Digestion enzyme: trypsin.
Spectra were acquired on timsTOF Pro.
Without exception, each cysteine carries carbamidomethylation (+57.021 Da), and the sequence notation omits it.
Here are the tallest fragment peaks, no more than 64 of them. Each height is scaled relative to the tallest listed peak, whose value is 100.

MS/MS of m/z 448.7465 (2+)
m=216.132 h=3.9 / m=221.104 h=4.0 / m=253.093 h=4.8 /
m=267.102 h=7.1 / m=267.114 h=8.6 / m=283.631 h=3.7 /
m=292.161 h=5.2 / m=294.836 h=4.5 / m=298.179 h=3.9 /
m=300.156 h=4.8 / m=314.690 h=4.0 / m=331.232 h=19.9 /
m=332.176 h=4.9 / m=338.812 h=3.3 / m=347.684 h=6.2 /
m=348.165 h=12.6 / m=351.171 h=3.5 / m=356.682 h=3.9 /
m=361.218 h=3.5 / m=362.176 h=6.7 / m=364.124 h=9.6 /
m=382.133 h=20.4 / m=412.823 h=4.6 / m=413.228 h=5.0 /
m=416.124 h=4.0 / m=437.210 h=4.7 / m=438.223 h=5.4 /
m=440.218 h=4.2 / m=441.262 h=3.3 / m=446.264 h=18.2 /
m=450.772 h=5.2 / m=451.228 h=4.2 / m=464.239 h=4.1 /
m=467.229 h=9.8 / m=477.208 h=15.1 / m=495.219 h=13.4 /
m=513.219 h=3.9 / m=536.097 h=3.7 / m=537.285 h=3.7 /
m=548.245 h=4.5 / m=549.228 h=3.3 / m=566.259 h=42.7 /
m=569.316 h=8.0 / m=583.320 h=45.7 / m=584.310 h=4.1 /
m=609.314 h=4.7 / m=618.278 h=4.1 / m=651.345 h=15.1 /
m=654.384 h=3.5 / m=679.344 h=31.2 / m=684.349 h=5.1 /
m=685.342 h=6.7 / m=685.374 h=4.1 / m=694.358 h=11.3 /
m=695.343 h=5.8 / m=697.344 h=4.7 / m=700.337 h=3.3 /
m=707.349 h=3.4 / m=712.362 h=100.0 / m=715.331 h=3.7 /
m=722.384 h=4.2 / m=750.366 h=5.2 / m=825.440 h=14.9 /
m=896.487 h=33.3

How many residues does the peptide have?
A total of 8 residues.

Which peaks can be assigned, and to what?
712.362 y6
583.320 y5
566.259 b5
679.344 b6
382.133 int(EHD)
331.232 y3
446.264 y4
651.345 a6
825.440 y7
495.219 int(IEHD)
348.165 y6-NH3^2
694.358 y6-H2O
364.124 int(EHD-H2O)
347.684 y6-H2O^2
695.343 y6-NH3
292.161 y5^2
750.366 b7
413.228 y7^2
300.156 int(DLA)
253.093 int(HD)
437.210 int(HDLA)
548.245 b5-H2O
451.228 b4
722.384 a7
356.682 y6^2
283.631 b5^2

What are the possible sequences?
{"AIEHDLAK": 0.99}